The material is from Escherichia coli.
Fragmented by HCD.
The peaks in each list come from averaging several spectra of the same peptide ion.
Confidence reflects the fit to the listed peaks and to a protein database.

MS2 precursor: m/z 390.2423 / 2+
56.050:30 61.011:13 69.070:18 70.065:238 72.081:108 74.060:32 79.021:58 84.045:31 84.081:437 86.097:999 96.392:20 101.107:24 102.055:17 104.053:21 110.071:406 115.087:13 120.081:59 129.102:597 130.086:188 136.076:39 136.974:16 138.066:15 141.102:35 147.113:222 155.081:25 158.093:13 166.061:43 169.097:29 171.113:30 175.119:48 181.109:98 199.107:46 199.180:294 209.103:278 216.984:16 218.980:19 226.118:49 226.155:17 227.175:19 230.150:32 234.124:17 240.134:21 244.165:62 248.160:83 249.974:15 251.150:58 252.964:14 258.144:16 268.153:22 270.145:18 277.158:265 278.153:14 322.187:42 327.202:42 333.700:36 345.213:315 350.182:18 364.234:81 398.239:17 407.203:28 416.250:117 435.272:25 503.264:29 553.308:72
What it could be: {"LIHAPTK": "high"}
PTMs: none; Matched intensity: 85%; From protein: Glutamyl-tRNA reductase (hemA, P0A6X1); Position in protein: 388-394; Protein's organism: Escherichia coli
Peak annotations:
56.050 30 ?
61.011 13 ?
69.070 18 ?
70.065 238 imm P
72.081 108 ?
74.060 32 imm T
79.021 58 ?
84.045 31 ?
84.081 437 imm K-17
86.097 999 imm L/I
96.392 20 ?
101.107 24 imm K
102.055 17 ?
104.053 21 ?
110.071 406 imm H
115.087 13 ?
120.081 59 ?
129.102 597 y1-18
130.086 188 y1-17
136.076 39 ?
136.974 16 ?
138.066 15 ?
141.102 35 int(AP-28)
147.113 222 y1
155.081 25 ?
158.093 13 ?
166.061 43 ?
169.097 29 int(AP)
171.113 30 int(PT-28)
175.119 48 ?
181.109 98 int(HA-28)
199.107 46 int(PT)
199.180 294 a2
209.103 278 int(HA)
216.984 16 ?
218.980 19 ?
226.118 49 ?
226.155 17 ?
227.175 19 b2
230.150 32 y2-18
234.124 17 ?
240.134 21 ?
244.165 62 ?
248.160 83 y2
249.974 15 ?
251.150 58 int(IH)
252.964 14 ?
258.144 16 ?
268.153 22 y5-18^2+
270.145 18 int(APT)
277.158 265 y5^2+
278.153 14 ?
322.187 42 int(IHA)
327.202 42 y3-18
333.700 36 y6^2+
345.213 315 y3
350.182 18 ?
364.234 81 b3
398.239 17 y4-18
407.203 28 int(HAPT)
416.250 117 y4
435.272 25 b4
503.264 29 ?
553.308 72 y5